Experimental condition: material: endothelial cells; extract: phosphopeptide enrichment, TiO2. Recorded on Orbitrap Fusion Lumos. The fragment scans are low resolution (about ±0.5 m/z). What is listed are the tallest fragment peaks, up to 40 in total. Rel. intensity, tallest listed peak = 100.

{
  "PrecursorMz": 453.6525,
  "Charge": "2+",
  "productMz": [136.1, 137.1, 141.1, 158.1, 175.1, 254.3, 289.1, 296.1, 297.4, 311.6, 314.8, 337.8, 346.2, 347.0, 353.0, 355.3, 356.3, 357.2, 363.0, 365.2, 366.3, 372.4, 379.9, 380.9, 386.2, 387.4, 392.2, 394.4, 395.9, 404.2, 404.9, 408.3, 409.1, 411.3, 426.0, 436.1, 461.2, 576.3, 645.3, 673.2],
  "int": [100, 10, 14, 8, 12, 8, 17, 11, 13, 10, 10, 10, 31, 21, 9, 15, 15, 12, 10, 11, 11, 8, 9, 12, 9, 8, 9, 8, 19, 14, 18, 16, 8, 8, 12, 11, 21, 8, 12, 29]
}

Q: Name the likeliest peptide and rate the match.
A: YS[Phospho]DDGNR (0.98)

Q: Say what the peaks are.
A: 158.1 is y1-NH3; 175.1 is y1; 289.1 is y2; 346.2 is y3; 372.4 is y6^2+; 404.9 is p-H3PO4^2+; 461.2 is y4; 576.3 is y5; 645.3 is y6-H3PO4